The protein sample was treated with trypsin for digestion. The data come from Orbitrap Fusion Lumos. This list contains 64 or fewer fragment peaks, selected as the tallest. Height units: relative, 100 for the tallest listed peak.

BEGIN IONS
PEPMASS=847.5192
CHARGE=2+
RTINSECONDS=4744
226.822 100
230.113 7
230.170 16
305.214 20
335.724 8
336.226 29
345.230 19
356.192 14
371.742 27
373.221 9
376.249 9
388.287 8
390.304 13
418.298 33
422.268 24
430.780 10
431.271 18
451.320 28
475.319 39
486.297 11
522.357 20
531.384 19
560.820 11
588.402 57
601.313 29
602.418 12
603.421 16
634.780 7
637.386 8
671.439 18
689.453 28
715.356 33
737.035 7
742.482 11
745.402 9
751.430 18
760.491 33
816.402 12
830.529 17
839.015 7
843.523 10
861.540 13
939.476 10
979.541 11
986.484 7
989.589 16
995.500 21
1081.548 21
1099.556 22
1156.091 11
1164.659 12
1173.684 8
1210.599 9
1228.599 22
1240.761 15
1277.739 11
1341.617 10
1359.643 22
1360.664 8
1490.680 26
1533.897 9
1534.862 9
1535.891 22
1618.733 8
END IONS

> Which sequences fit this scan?
(+304.21)-IIAIDINDAK(+304.21)
Posterior probability: 99%

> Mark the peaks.
418.30: b1 | 451.32: y1 | 305.21: tag ion | 522.36: y2 | 531.38: b2 | 751.43: y4 | 830.53: b5 | 390.30: a1 | 602.42: b3 | 979.54: y6 | 637.39: y3 | 839.02: prec-NH3^2+

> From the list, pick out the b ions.
b1, b2, b3 and b5.